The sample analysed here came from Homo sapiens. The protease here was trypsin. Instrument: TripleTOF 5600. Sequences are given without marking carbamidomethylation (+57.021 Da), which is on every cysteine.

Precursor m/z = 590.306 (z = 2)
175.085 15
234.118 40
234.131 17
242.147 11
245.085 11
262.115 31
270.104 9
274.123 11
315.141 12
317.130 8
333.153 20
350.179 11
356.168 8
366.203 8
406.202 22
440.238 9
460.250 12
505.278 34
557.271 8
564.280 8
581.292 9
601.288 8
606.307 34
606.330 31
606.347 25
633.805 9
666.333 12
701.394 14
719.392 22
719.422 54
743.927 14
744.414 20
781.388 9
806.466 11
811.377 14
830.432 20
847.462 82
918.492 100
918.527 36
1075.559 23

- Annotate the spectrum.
  - 234.12: a2
- 242.15: internal QL
- 262.12: b2
- 315.14: b3-H2O
- 333.15: b3
- 406.20: y4
- 460.25: internal FAQL
- 505.28: y5
- 557.27: b5-NH3
- 581.29: precursor-H2O++
- 606.33: y6
- 701.39: y7-H2O
- 719.39: y7
- 830.43: y8-NH3
- 847.46: y8
- 918.49: y9

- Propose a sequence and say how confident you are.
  {"NFAQLTVSGSR": 0.99}

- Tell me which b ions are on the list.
  b2 and b3.

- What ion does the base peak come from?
  Ion: y9. m/z: 918.492. Corresponds to the last 9 residues (AQLTVSGSR), charge 1+.

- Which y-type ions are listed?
  y4, y5, y6, y7, y8 and y9.